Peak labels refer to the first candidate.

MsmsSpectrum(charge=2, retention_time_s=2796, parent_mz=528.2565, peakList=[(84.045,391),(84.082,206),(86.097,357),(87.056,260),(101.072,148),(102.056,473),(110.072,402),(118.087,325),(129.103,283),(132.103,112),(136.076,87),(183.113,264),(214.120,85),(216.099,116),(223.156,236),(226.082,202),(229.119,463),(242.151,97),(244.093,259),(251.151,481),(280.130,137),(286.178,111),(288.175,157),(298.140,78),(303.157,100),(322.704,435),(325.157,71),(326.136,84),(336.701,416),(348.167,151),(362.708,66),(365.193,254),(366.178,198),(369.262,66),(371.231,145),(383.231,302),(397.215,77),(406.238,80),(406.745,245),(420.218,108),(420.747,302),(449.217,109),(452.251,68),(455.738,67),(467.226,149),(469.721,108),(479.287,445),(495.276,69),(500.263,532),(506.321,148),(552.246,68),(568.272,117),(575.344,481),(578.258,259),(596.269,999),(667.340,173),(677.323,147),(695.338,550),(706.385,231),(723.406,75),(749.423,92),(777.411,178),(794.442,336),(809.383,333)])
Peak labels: 118.09 = y1; 251.15 = b2; 366.18 = b3; 467.23 = b4; 596.27 = b5; 695.34 = b6; 809.38 = b7; 469.72 = b8++; 229.12 = y2-H2O; 449.22 = b4-H2O; 578.26 = b5-H2O; 677.32 = b6-H2O; 223.16 = a2; 568.27 = a5; 667.34 = a6; 84.05 = E-H2O immonium; 86.10 = L/I immonium; 87.06 = N immonium; 102.06 = E immonium; 110.07 = H immonium
Match: HLDTEVNEV (confident)
Modified residues: none; Chemical formula: C44H70N12O18; Theoretical neutral mass: 1054.4931 Da; Error: +5.1 ppm; Intensity explained: 45%; Cleavages seen: 7 of 8; Source protein: Heat shock protein beta-2 (HSPB2, Q16082); Species: Homo sapiens; Residues the ladder does not order: H1-L2

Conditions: Organism(s): Homo sapiens. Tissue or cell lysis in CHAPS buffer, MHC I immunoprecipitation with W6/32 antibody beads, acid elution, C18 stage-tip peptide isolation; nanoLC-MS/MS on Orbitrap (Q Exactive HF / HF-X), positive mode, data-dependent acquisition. The sample: extract: MHC class I immunoprecipitated peptides. No protease was used to prepare these peptides.